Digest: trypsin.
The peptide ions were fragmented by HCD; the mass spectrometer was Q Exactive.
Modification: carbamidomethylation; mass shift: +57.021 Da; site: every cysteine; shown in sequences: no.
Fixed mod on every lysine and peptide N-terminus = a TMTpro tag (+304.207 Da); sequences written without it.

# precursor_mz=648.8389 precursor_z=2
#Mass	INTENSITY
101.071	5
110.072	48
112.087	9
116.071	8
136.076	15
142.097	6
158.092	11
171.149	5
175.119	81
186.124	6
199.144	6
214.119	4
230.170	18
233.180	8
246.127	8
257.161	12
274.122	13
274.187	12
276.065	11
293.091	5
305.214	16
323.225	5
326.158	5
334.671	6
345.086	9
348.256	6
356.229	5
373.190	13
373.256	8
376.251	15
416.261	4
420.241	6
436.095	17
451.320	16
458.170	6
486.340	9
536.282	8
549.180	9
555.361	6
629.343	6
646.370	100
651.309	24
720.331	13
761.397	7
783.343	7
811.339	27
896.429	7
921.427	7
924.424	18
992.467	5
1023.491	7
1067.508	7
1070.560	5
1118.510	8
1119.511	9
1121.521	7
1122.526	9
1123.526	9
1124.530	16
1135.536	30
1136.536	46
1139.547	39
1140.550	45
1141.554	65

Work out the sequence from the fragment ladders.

Precursor at m/z 648.8389 and 2+, hence neutral mass 1295.663 Da.

y ladder as read from the C-terminus, with water plus a proton (19.018) as the base:
y1 175.119: +156.101 = R
y2 274.187: +99.068 = V
y3 373.256: +99.069 = V
y4 486.340: +113.084 = L/I
y5 646.370: +160.030 = C(+57.02)
y6 761.397: +115.027 = D
y7 921.427: +160.030 = C(+57.02)
Spacing between the final y ion and MH+: 375.24 = A with the terminal +304.21

b ladder (N-terminus first), start = proton (1.007):
b1 376.251: +375.244 = A with the terminal +304.21
b2 536.282: +160.031 = C(+57.02)
b3 651.309: +115.027 = D
b4 811.339: +160.030 = C(+57.02)
b5 924.424: +113.085 = L/I
b6 1023.491: +99.067 = V
Gap between the last b ion and the whole peptide (MH+, less water): 255.17 = a gap that fits R + V (order open)

The peptide comes out as ACDCLVVR, calculated mass 1295.665 Da. The steps do not tell L from I, so the letters chosen there are not shown by the ladders.

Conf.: 99%
Annotated peaks:
ion	m/z
y5	646.370
y1	175.119
b4	811.339
b3	651.309
b5	924.424
internal-CDC	436.095
whole tag	305.214
b1	376.251
internal-CLV	373.190
y2-17	257.161
y2	274.187
y1-17	158.092
internal-CDCL	549.180
imm(R-17)	112.087
y4	486.340
y3	373.256
b2	536.282
y6	761.397
b6	1023.491
y7	921.427
a5	896.429
a4	783.343
a1	348.256
y5-17	629.343
y3-17	356.229